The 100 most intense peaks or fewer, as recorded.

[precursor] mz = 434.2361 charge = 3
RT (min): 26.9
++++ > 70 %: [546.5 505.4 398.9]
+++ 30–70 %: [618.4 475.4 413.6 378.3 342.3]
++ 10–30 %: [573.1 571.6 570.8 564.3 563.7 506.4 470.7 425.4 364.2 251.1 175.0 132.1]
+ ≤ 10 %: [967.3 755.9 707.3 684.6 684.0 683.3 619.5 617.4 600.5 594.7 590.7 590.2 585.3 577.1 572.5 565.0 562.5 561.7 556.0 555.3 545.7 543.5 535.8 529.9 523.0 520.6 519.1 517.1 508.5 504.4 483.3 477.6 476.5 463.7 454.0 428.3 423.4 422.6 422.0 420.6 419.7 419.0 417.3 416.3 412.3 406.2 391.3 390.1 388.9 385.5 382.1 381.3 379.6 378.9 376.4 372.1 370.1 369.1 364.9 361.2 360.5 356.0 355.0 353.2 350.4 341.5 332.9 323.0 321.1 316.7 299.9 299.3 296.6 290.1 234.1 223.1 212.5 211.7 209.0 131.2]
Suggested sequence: [TMTpro]-AELHANADR (firm, 99%)
Monoisotopic mass: 1299.6856 Da | Precursor mass error: +0.7 ppm | Backbone bonds with an ion: 8 of 8 | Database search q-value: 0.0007 | Taxon: Mus musculus | Termini: one end was not made by the enzyme
Fragment annotation: 175.0 is y1, 290.1 is y2, 342.3 is y6(2+), 361.2 is y3, 376.4 is b1, 378.3 is b4(2+), 398.9 is y7(2+), 413.6 is b5(2+), 470.7 is b6(2+), 475.4 is y4, 476.5 is y4 iso1, 505.4 is b2, 546.5 is y5, 563.7 is b8(2+), 618.4 is b3, 619.5 is b3 iso1, 683.3 is y6

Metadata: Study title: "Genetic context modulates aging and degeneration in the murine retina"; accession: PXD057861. The sample was obtained from Mus musculus. Experimental condition: material: retina; mixed conditions: nine mouse strains at 4, 12 and 18 months, both sexes, plus pooled carrier channel. The protease here was trypsin. Acquisition: CID on Orbitrap Eclipse. MS2 resolution: low (0.5 m/z tolerance).